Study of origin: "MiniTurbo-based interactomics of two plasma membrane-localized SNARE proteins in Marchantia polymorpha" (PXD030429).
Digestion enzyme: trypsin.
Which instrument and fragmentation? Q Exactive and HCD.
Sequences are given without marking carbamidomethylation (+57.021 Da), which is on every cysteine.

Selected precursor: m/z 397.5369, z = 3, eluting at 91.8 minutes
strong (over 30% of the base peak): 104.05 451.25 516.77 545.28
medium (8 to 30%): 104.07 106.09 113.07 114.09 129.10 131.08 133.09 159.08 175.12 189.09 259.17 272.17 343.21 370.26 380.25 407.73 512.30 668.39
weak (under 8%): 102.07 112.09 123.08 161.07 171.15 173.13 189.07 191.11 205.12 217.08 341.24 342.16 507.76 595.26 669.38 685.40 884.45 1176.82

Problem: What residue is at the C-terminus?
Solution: Arginine, R.

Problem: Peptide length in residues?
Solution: It has 11 residues.

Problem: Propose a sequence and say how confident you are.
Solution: TGMSEGVTRPR [99%]

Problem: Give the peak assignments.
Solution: 175.12 y1+, 272.17 y2+, 343.21 y6++, 407.73 y7++, 451.25 y8++, 516.77 y9++, 545.28 y10++, 159.08 b2+, 512.30 y4-NH3+, 668.39 y6-NH3+, 507.76 y9-H2O++, 131.08 a2+, 161.07 int GM-CO, 189.07 int GM, 189.09 int SE-CO, 217.08 int SE, 104.05 Imm-M, 112.09 Imm-R-NH3

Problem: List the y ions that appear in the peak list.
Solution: y1, y2, y6, y7, y8, y9 and y10.

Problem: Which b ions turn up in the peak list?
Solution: b2.

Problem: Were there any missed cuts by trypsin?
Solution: Missed cleavages: none.